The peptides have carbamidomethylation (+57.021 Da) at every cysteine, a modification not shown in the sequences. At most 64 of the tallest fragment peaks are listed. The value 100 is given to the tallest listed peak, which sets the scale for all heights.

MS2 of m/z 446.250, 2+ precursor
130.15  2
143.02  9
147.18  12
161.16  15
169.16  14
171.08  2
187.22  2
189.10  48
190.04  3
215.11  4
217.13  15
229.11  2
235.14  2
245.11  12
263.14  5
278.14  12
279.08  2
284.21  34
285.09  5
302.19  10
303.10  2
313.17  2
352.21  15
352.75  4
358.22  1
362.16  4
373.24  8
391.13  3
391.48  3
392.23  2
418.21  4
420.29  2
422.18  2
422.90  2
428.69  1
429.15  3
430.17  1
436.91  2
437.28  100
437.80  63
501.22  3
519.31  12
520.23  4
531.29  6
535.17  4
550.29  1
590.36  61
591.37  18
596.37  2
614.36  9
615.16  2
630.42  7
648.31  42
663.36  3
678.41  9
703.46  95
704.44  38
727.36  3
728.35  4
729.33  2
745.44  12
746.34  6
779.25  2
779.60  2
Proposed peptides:
#1 STIAQLMK [confident, 99%]
Molecular formula: C38H70N10O12S
Calculated monoisotopic mass: 890.4895 Da
Intensity explained: 67%
Cleavages seen: 6 of 7
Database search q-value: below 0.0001
Neutral mass: 890.485 Da
Annotated peaks:
437.28 → precursor-H2O^2
703.46 → y_6
590.36 → y_5
189.10 → b_2
704.44 → y_6 M+1
284.21 → b_3-H2O
591.37 → y_5 M+1
161.16 → a_2
352.21 → y_6^2
745.44 → b_7
278.14 → y_2
147.18 → y_1
519.31 → y_4
302.19 → b_3
614.36 → b_6
373.24 → b_4
746.34 → b_7 M+1
520.23 → y_4 M+1
728.35 → b_7-NH3
391.13 → y_3
727.36 → b_7-H2O
130.15 → y_1-NH3
729.33 → b_7-NH3 M+1
596.37 → b_6-H2O

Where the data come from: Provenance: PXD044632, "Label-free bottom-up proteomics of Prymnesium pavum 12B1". Material from Prymnesium parvum was analysed. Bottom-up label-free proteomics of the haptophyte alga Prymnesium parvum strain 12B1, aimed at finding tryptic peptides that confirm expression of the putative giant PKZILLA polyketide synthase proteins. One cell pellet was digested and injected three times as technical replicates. Recorded for this sample: strain: 12B1; material: lyophilized cell pellet; extract: tryptic peptides (urea/SDS lysate). Peptides were generated by digestion with trypsin. Fragment spectra were generated by CID and measured on Orbitrap Fusion. Low-resolution MS/MS; allow 0.5 m/z on fragment masses.